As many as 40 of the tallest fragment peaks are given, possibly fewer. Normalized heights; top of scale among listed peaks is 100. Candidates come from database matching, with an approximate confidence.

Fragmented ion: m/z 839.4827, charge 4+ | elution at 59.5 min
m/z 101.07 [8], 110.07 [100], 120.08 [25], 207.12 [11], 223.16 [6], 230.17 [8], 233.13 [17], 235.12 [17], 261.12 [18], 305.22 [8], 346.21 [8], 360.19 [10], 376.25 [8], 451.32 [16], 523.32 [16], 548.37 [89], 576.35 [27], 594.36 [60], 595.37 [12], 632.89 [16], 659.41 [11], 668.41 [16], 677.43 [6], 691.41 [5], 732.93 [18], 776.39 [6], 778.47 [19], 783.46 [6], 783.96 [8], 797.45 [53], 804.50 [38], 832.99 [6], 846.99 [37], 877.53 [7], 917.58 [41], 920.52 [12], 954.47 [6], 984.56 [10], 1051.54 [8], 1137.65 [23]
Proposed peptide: [TMTpro]-AFAPILPHLAEEVFQHIPYVTEPK[TMTpro]
Confidence: fairly confident
Modified residues: a TMTpro tag on the N-terminus and a TMTpro tag on K24; Formula: C148[13C]14H246N32[15N]4O40; Theoretical neutral mass: 3353.8673 Da; Mass error: +10.2 ppm; Bond coverage: 19 of 23; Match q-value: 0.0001; Source protein: Isoleucine--tRNA ligase, mitochondrial (Iars2, Q8BIJ6); Protein's organism: Mus musculus; Observed mass: 3353.902 Da; Stretches of unproven order: P7-H8, H16-I17, P18-Y19, T21-E22
Fragment ions:
  110.07 immonium H
  548.37 y2
  594.36 b3
  797.45 b12(2+)
  917.58 b6
  804.50 b5
  846.99 b13(2+)
  576.35 b8(2+)
  120.08 immonium F
  1137.65 y7
  778.47 y4
  261.12 internal-PY
  732.93 b11(2+)
  233.13 internal-PY-28
  235.12 internal-PH
  523.32 b2
  451.32 y1
  632.89 b9(2+)
  668.41 b10(2+)
  920.52 b14(2+)
  659.41 y3-18
  207.12 internal-PH-28
  984.56 b15(2+)
  360.19 internal-PYV
  376.25 b1
  305.22 whole tag
  101.07 immonium Q
  877.53 y5
  691.41 b4

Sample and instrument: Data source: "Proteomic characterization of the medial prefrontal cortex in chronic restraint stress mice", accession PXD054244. Sample organism: Mus musculus. The sample: material: medial prefrontal cortex. The peptides result from digestion with trypsin. Spectra from Orbitrap Fusion Lumos.